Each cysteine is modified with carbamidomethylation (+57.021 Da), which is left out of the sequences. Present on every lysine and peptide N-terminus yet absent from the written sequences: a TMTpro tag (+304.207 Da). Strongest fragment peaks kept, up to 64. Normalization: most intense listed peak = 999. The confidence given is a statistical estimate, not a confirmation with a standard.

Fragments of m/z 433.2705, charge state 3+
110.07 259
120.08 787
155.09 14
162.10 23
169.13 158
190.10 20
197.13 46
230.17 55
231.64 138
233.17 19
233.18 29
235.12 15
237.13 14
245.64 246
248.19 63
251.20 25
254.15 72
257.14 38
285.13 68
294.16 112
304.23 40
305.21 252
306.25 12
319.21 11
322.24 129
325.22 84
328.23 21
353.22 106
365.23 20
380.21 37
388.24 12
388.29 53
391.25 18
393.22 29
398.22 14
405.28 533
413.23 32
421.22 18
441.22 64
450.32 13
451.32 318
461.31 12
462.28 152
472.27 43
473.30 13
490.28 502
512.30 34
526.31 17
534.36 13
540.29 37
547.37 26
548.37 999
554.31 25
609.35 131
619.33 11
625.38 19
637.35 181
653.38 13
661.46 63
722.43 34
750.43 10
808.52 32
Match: ASSSLPK
Match probability: 0.80
Measured neutral mass: 1296.790 Da
Identified fragments: 305.21 cleaved tag, 451.32 y1, 548.37 y2, 609.35 a4, 619.33 b4-H2O, 637.35 b4, 661.46 y3, 722.43 a5, 750.43 b5

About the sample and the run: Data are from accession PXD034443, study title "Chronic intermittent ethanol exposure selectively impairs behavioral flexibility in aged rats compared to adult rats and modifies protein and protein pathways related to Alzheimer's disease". The sample under study is from Rattus norvegicus. Experimental condition: material: hippocampus; time: young adult (8 weeks old at start); tmt mix: ethanol gavage and water gavage rats; fraction: 14. Proteins were proteolysed with trypsin. The instrument used was Q Exactive HF.